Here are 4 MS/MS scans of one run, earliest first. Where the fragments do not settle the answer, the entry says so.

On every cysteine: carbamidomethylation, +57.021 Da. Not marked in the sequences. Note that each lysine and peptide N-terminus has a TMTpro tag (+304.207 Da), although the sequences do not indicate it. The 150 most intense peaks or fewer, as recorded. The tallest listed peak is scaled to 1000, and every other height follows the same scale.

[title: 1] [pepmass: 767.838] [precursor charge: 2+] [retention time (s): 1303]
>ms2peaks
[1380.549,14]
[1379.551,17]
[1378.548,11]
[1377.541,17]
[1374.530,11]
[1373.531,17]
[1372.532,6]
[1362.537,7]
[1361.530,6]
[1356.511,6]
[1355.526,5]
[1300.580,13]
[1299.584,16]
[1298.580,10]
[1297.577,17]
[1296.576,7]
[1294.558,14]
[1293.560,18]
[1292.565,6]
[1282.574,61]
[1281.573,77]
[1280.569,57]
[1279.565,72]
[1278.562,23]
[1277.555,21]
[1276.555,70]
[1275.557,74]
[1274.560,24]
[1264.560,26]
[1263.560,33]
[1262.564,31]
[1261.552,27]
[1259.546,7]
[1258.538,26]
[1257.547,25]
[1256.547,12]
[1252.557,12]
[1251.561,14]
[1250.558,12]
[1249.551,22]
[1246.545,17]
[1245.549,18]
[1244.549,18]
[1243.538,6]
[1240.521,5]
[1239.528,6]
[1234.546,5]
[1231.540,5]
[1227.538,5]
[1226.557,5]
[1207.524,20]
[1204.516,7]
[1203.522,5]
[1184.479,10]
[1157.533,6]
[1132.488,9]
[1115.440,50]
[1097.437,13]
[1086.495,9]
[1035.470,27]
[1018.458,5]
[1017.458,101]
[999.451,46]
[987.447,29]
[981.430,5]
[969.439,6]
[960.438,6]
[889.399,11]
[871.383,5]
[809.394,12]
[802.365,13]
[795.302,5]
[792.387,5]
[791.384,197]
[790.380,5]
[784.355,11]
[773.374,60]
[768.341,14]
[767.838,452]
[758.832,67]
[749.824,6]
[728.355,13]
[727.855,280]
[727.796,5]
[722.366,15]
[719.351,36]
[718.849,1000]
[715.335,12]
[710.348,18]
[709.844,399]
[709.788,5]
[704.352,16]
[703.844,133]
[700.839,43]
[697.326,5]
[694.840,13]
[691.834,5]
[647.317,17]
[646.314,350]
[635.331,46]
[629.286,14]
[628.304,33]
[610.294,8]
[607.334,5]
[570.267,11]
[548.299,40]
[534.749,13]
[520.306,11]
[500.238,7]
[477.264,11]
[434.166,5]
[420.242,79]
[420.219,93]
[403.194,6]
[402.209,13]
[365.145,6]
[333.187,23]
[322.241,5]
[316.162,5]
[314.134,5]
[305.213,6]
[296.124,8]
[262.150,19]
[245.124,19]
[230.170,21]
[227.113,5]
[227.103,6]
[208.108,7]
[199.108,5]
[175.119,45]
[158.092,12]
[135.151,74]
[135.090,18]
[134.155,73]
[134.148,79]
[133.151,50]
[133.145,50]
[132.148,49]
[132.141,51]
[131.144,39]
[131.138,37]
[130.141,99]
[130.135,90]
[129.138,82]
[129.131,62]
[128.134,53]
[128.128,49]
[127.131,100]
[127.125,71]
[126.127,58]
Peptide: DGASSS(+79.97)PESASR
Estimated confidence: firm
Also possible: -
Modified residues: phosphorylation on S6; Bond coverage: 10 of 11; Residues the ladder does not order: P7-E8
Peak identities:
126.127 reporter ion
127.125 reporter ion
127.131 reporter ion
128.128 reporter ion
128.134 reporter ion
129.131 reporter ion
129.138 reporter ion
130.135 reporter ion
130.141 reporter ion
131.138 reporter ion
131.144 reporter ion
132.141 reporter ion
132.148 reporter ion
133.145 reporter ion
133.151 reporter ion
134.148 reporter ion
134.155 reporter ion
135.151 reporter ion
158.092 y1-NH3+
175.119 y1+
199.108 int. PE-CO
227.103 int. PE
245.124 y2-NH3+
262.150 y2+
296.124 int. PES-H2O
305.213 intact tag
314.134 int. PES
316.162 y3-NH3+
333.187 y3+
402.209 y4-H2O+
403.194 y4-NH3+
420.219 y4+
420.242 b1+
477.264 b2+
520.306 a3+
548.299 b3+
607.334 a4+
628.304 y6-H2O+
629.286 y6-NH3+
635.331 b4+
646.314 y6+
647.317 y6+ isotope
715.335 y7-H3PO4+
718.849 precursor-H3PO4++
719.351 precursor-H3PO4++ isotope
722.366 b5+
758.832 precursor-H2O++
767.838 precursor++
768.341 precursor++ isotope
791.384 b6-H3PO4+
792.387 b6-H3PO4+ isotope
795.302 y7-H2O+
802.365 y8-H3PO4+
889.399 y9-H3PO4+
960.438 y10-H3PO4+
1017.458 y11-H3PO4+
1018.458 y11-H3PO4+ isotope
1097.437 b8-H2O+
1184.479 b9-H2O+

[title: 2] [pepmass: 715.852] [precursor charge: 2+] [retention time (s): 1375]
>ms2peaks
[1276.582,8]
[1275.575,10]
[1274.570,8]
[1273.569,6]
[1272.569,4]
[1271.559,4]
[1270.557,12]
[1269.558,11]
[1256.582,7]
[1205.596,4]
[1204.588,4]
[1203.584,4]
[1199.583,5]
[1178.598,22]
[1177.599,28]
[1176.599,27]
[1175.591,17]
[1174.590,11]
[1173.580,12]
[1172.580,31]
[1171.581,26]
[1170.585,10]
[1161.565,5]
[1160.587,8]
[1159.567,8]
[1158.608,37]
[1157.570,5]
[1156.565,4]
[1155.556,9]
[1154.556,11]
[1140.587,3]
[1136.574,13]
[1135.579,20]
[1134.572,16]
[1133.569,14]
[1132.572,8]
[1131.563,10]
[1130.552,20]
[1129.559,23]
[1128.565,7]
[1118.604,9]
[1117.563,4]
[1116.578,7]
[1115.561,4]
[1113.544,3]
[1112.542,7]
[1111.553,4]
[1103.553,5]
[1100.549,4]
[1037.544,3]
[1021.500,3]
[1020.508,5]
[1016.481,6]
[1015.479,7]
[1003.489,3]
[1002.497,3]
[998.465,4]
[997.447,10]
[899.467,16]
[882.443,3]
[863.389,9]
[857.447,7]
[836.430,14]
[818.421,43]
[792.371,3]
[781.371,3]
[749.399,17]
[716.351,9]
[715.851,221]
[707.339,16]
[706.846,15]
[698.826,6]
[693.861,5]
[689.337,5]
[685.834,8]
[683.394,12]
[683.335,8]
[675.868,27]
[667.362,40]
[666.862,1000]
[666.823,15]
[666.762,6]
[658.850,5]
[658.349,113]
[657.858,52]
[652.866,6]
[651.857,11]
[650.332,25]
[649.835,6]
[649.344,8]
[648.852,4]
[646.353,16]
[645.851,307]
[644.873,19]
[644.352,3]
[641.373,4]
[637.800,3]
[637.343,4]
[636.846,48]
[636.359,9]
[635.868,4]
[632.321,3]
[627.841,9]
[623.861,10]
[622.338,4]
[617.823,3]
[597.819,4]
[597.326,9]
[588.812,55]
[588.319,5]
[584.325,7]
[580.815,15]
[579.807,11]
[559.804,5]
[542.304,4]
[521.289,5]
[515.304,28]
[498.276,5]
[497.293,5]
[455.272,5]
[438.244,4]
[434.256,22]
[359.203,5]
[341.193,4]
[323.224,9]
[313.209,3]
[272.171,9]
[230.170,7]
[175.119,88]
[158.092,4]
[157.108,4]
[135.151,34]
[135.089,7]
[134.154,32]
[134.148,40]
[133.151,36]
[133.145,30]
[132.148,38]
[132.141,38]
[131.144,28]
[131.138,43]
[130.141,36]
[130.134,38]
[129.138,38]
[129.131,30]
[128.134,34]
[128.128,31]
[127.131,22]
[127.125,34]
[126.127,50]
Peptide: ESEVS(+79.97)PSRR
Estimated confidence: fair
Also possible: ESEVSPS(+79.97)RR - speculative
Peak identities under the best match:
126.127 reporter ion
127.125 reporter ion
127.131 reporter ion
128.128 reporter ion
128.134 reporter ion
129.131 reporter ion
129.138 reporter ion
130.134 reporter ion
130.141 reporter ion
131.138 reporter ion
131.144 reporter ion
132.141 reporter ion
132.148 reporter ion
133.145 reporter ion
133.151 reporter ion
134.148 reporter ion
134.154 reporter ion
135.151 reporter ion
157.108 y1-H2O+
158.092 y1-NH3+
175.119 y1+
313.209 y2-H2O+
341.193 int. PSR
434.256 b1+
497.293 y4-H2O+
498.276 y4-NH3+
515.304 y4+
521.289 b2+
579.807 b8-H3PO4++
584.325 y5-H3PO4+
622.338 a3+
632.321 b3-H2O+
650.332 b3+
666.862 precursor-H3PO4++
667.362 precursor-H3PO4++ isotope
683.394 y6-H3PO4+
706.846 precursor-H2O++
707.339 precursor-NH3++
715.851 precursor++
716.351 precursor++ isotope
749.399 b4+
781.371 y6+
818.421 b5-H3PO4+
899.467 y8-H3PO4+
997.447 y8+
1002.497 b7-H3PO4+
1158.608 b8-H3PO4+
1256.582 b8+

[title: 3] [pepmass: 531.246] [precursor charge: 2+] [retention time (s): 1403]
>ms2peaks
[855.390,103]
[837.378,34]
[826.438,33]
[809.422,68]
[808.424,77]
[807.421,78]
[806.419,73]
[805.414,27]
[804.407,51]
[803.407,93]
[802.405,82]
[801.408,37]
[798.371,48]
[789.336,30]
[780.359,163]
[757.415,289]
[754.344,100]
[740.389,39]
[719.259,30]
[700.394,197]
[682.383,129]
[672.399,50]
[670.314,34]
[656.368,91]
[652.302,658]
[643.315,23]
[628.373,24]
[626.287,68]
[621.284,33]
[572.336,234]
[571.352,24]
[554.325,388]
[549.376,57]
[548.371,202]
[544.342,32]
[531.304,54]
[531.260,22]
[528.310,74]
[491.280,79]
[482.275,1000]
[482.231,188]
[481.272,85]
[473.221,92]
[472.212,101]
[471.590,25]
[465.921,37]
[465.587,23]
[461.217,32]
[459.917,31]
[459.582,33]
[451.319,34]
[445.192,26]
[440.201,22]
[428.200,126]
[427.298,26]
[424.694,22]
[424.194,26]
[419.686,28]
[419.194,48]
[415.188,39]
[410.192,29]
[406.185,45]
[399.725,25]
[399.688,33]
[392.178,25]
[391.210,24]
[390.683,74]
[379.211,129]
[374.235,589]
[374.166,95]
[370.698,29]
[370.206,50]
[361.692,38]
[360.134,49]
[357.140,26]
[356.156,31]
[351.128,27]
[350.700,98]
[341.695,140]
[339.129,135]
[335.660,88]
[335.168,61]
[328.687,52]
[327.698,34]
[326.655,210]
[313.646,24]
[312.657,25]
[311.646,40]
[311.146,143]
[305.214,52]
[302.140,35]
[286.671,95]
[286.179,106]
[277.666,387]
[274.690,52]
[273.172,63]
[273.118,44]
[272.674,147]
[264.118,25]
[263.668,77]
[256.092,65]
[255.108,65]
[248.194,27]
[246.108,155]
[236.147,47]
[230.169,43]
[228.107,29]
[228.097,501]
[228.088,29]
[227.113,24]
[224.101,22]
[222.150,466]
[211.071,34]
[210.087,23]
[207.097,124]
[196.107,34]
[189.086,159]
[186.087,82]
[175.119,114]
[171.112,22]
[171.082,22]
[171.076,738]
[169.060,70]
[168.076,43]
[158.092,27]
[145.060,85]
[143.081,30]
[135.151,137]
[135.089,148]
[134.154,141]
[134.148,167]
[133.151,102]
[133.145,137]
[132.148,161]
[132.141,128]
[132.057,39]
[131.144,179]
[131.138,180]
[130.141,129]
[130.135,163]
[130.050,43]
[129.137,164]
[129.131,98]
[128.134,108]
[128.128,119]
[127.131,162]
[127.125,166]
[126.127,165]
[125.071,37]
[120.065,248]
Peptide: S(+79.97)PTQGST
Estimated confidence: firm
Also possible: -
Modified residues: phosphorylation on S1; Bond coverage: 5 of 6; Residues the ladder does not order: P2-T3
Peak identities:
120.065 y1+
126.127 reporter ion
127.125 reporter ion
127.131 reporter ion
128.128 reporter ion
128.134 reporter ion
129.131 reporter ion
129.137 reporter ion
130.135 reporter ion
130.141 reporter ion
131.138 reporter ion
131.144 reporter ion
132.141 reporter ion
132.148 reporter ion
133.145 reporter ion
133.151 reporter ion
134.148 reporter ion
134.154 reporter ion
135.151 reporter ion
189.086 y2-H2O+
207.097 y2+
246.108 y3-H2O+
255.108 int. QGS-H2O
264.118 y3+
273.118 int. QGS
305.214 intact tag
374.166 y4-H2O+
392.178 y4+
472.212 b1+
572.336 b3-H3PO4+
652.302 b3-H2O+
670.314 b3+
700.394 b4-H3PO4+
757.415 b5-H3PO4+
780.359 b4-H2O+
798.371 b4+
837.378 b5-H2O+
855.390 b5+

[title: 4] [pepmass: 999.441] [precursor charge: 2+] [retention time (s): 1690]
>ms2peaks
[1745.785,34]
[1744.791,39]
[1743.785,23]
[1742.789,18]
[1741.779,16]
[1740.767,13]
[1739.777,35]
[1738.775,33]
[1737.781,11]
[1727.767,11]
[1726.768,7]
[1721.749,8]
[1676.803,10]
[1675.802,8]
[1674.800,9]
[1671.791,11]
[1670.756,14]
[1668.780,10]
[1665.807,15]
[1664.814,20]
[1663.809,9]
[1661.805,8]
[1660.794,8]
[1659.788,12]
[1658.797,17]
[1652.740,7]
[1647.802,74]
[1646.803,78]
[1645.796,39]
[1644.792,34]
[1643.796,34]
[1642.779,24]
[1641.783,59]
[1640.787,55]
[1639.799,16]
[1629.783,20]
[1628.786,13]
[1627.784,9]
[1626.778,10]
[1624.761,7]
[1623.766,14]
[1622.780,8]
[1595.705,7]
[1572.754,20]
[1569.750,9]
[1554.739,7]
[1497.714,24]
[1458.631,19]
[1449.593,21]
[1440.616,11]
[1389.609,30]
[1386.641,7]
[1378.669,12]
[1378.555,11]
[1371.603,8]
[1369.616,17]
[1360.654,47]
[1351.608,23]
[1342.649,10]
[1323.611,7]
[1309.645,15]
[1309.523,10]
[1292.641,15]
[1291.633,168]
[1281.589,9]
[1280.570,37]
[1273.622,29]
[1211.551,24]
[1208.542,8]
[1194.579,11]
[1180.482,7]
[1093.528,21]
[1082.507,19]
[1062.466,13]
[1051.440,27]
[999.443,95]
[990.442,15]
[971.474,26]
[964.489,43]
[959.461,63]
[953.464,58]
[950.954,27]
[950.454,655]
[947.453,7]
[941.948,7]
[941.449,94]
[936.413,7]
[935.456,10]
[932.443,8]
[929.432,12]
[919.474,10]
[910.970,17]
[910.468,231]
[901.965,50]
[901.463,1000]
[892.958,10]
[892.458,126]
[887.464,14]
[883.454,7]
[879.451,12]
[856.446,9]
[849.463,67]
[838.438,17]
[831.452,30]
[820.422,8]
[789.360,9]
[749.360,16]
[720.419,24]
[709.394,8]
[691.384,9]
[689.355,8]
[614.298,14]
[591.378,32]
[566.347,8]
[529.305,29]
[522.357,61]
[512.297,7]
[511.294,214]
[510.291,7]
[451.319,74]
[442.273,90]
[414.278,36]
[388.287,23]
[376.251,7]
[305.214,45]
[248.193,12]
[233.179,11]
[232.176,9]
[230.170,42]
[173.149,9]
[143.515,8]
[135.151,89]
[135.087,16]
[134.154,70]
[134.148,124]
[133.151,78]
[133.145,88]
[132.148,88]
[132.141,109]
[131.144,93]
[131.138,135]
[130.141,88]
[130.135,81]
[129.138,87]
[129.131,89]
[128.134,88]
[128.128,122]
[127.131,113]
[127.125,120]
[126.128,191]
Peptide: HS(+79.97)PTEDEES(+79.97)AK
Estimated confidence: firm
Also possible: -
Modified residues: phosphorylation on S2 and phosphorylation on S9; Bond coverage: 8 of 10; Residues the ladder does not order: P3-E5
Peak identities:
126.128 reporter ion
127.125 reporter ion
127.131 reporter ion
128.128 reporter ion
128.134 reporter ion
129.131 reporter ion
129.138 reporter ion
130.135 reporter ion
130.141 reporter ion
131.138 reporter ion
131.144 reporter ion
132.141 reporter ion
132.148 reporter ion
133.145 reporter ion
133.151 reporter ion
134.148 reporter ion
134.154 reporter ion
135.151 reporter ion
305.214 intact tag
414.278 a1+
442.273 b1+
451.319 y1+
511.294 b2-H3PO4+
512.297 b2-H3PO4+ isotope
522.357 y2+
591.378 y3-H3PO4+
689.355 y3+
709.394 b4-H3PO4+
720.419 y4-H3PO4+
789.360 b4-H2O+
838.438 b5-H3PO4+
849.463 y5-H3PO4+
929.432 y5-H2O+
936.413 b5+
950.454 precursor-H3PO4++
950.954 precursor-H3PO4++ isotope
953.464 b6-H3PO4+
964.489 y6-H3PO4+
990.442 precursor-H2O++
999.443 precursor++
1051.440 b6+
1062.466 y6+
1082.507 b7-H3PO4+
1093.528 y7-H3PO4+
1180.482 b7+
1194.579 y8-H3PO4+
1211.551 b8-H3PO4+
1291.633 y9-H3PO4+
1292.641 y9-H3PO4+ isotope
1309.523 b8+
1371.603 y9-H2O+
1378.555 b9-H3PO4+
1389.609 y9+
1449.593 b10-H3PO4+
1458.631 y10-H3PO4+

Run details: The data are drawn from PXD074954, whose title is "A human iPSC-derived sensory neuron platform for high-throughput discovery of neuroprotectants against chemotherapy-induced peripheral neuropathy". In terms of species, the sample is from Homo sapiens. The study builds a human iPSC-derived sensory neuron model of paclitaxel-induced axon degeneration and screens kinase inhibitors for neuroprotection, identifying STE20 kinases (MAP4K4, MINK1, TNIK) as targets. This dataset holds the 24 high-pH reversed-phase fractions of one TMTpro 18plex phosphoproteome multiplex, in which the compared conditions are mixed within each run. SDS lysis, reduction/alkylation, methanol/chloroform precipitation, Lys-C/trypsin digestion, Fe-NTA phosphopeptide enrichment, TMTpro 18plex labelling, high-pH reversed-phase fractionation into 24 fractions, LC-MS/MS on Orbitrap Ascend. Cleaved with trypsin. Spectra from Orbitrap Ascend, fragmentation method HCD.